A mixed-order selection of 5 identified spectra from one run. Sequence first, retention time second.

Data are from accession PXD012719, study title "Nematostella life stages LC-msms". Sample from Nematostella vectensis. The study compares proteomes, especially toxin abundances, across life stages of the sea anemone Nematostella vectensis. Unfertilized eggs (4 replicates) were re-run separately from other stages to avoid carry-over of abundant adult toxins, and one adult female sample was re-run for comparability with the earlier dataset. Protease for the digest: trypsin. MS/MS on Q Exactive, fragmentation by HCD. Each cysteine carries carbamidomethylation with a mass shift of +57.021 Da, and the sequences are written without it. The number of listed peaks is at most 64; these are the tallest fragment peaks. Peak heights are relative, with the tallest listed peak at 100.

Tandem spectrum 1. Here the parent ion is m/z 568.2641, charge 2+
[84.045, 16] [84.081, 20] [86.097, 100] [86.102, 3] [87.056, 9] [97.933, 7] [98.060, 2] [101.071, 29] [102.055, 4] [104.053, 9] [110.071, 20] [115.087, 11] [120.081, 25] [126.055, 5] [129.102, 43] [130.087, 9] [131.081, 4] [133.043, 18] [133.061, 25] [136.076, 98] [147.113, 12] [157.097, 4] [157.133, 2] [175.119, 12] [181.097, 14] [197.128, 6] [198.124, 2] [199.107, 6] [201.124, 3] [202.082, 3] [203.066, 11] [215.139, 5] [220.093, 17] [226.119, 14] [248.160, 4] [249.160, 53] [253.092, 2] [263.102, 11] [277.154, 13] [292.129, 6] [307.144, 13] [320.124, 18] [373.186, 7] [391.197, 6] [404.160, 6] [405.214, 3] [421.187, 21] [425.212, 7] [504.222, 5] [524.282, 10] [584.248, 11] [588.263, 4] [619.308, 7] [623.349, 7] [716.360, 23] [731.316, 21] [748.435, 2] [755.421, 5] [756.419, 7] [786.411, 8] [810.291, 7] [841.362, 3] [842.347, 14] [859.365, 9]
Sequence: LYQFYNCK
Probability: 99%
Runners-up: none
Peaks accounted for:
- imm L/I, 86.10
- imm Y, 136.08
- a(2), 249.16
- y(1)-H2O, 129.10
- imm Q, 101.07
- imm F, 120.08
- y(5), 731.32
- y(3), 421.19
- imm K-NH3, 84.08
- imm C(cam), 133.04
- imm Q-NH3, 84.05
- y(6)-NH3, 842.35
- y(2), 307.14
- b(2), 277.15
- y(1), 147.11
- y(4), 584.25
- y(1)-NH3, 130.09
- imm N, 87.06
- internal YQ, 292.13
- y(3)-NH3, 404.16
- b(3), 405.21
Recorded at 66.7 min

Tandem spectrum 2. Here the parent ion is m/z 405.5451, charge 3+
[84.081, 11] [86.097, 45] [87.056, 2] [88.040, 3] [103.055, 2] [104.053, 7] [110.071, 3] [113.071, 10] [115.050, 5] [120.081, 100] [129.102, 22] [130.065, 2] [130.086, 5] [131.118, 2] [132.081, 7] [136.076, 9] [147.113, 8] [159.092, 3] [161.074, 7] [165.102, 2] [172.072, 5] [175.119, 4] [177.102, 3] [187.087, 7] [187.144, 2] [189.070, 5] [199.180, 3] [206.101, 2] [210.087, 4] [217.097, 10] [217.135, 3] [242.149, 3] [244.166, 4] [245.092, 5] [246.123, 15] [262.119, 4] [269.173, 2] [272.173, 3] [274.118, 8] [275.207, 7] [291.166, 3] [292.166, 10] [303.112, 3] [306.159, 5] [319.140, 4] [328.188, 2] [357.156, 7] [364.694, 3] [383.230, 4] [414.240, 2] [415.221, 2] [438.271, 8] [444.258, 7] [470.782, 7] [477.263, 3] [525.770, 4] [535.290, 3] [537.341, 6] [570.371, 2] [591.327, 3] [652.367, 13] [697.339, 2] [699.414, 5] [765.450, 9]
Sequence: FNGMIDVYKK
Probability: 99%
Runners-up: none
Peaks accounted for:
- imm F, 120.08
- imm L/I, 86.10
- y(1)-H2O, 129.10
- y(5), 652.37
- imm K-NH3, 84.08
- internal YK, 292.17
- y(6), 765.45
- imm Y, 136.08
- y(3), 438.27
- y(1), 147.11
- imm M, 104.05
- internal GM-CO, 161.07
- y(2), 275.21
- y(4), 537.34
- internal NG, 172.07
- b(2)-NH3, 245.09
- y(1)-NH3, 130.09
- internal GM, 189.07
- b(3), 319.14
- y(9)-NH3++, 525.77
- b(2), 262.12
- y(6)++, 383.23
- internal NGM, 303.11
- imm D, 88.04
- y(8)++, 477.26
- imm N, 87.06
- y(4)++, 269.17
- internal IDV, 328.19
Recorded at 60.5 min

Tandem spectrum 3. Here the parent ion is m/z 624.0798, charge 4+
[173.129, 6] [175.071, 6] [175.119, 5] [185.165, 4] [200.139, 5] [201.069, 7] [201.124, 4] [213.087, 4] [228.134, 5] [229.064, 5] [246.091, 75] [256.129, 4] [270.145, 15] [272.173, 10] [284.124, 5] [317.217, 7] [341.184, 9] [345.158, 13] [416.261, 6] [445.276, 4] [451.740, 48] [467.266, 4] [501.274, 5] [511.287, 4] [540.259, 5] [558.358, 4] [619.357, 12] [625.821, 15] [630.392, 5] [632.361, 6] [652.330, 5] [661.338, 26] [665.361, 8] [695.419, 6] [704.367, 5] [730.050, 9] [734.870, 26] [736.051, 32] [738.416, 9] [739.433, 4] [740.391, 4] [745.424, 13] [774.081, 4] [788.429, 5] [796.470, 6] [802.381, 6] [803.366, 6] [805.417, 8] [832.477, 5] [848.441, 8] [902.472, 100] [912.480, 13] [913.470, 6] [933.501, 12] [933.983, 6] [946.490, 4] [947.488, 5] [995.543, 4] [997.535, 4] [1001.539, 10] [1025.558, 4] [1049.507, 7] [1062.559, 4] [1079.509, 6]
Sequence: SSLPDKGINIFAGMEHTHLQGIK
Probability: 99%
Runners-up: none
Peaks accounted for:
- y(20)+++, 736.05
- y(12)++, 661.34
- y(13)++, 734.87
- b(3)-H2O, 270.15
- y(11)++, 625.82
- b(9), 912.48
- y(17)++, 933.50
- internal PDK, 341.18
- y(18)+++, 665.36
- y(15)++, 848.44
- y(3), 317.22
- b(2), 175.07
- y(6), 695.42
- y(7), 796.47
- y(12)-H2O++, 652.33
- y(8)++, 467.27
- internal PDKGI, 511.29
- y(4), 445.28
- y(18)++, 997.54
- b(10), 1025.56
- y(9), 1062.56
- y(5), 558.36
Recorded at 88.8 min

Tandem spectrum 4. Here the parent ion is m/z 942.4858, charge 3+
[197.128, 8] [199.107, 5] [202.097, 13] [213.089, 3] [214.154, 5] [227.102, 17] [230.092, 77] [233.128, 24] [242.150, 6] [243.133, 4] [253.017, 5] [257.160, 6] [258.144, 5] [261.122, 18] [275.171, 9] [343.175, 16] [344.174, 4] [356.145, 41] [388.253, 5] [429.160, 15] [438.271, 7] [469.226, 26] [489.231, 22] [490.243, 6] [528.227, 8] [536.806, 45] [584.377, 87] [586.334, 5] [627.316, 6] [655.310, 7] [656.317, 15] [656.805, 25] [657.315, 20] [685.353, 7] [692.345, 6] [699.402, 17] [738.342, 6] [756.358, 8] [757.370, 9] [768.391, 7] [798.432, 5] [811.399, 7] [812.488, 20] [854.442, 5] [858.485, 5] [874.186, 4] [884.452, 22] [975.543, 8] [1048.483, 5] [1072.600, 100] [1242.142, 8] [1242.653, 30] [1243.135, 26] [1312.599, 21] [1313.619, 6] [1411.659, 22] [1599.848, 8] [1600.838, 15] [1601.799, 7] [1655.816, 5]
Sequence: (+43.01)-WLPEELWTKPSEDVPYLDPVIQK
Probability: 90%
Runners-up: none
Peaks accounted for:
- y(9), 1072.60
- y(5), 584.38
- b(1), 230.09
- y(9)++, 536.81
- internal PEE, 356.15
- internal LPEE, 469.23
- internal PY-CO, 233.13
- internal PYLD, 489.23
- y(7), 812.49
- internal PY, 261.12
- internal PE, 227.10
- y(6), 699.40
- b(2), 343.18
- internal PSED, 429.16
- a(1), 202.10
- y(2), 275.17
- internal PEELWT, 756.36
- y(8), 975.54
- internal VP, 197.13
- y(21)++, 1242.14
- internal PSEDV, 528.23
- internal PEELW, 655.31
- internal PYLDPV, 685.35
- b(6), 811.40
- internal PVIQ, 438.27
- y(2)-H2O, 257.16
- internal IQ, 242.15
- y(3), 388.25
- internal PE-CO, 199.11
- internal IQ-CO, 214.15
- y(10)++, 586.33
- y(2)-NH3, 258.14
- internal EL, 243.13
- internal DP, 213.09
Recorded at 150.0 min

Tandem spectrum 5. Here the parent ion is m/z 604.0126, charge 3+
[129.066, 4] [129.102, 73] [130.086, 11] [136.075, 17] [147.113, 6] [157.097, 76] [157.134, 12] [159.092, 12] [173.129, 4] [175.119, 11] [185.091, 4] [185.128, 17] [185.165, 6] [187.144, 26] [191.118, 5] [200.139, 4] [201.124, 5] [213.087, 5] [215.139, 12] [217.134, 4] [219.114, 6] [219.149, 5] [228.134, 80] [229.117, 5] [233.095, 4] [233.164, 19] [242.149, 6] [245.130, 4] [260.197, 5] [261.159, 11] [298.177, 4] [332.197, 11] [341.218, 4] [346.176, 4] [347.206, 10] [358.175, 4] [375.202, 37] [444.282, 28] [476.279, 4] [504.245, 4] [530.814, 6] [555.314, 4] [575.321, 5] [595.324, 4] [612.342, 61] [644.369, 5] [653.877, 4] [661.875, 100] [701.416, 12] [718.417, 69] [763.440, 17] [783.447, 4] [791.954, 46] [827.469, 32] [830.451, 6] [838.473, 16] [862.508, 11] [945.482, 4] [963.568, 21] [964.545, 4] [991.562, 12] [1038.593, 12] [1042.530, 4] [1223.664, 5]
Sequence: (+43.01)-LAFLVGQSLHKEPSLK
Probability: 90%
Runners-up: none
Peaks accounted for:
- y(12)++, 661.88
- b(2), 228.13
- b(1), 157.10
- a(1), 129.10
- y(13)++, 718.42
- y(11)++, 612.34
- y(14)++, 791.95
- b(3), 375.20
- y(15)++, 827.47
- y(4), 444.28
- internal FL-CO, 233.16
- y(7), 838.47
- y(6), 701.42
- y(9), 1038.59
- y(1)-NH3, 130.09
- internal AFL, 332.20
- internal FL, 261.16
- a(3), 347.21
- y(1), 147.11
- internal AF, 219.11
- y(10)-NH3++, 575.32
- y(11), 1223.66
- internal AF-CO, 191.12
- internal SL, 201.12
- y(2), 260.20
- internal SL-CO, 173.13
- b(10)++, 555.31
- internal PSL, 298.18
- a(2), 200.14
- internal PS, 185.09
Recorded at 109.6 min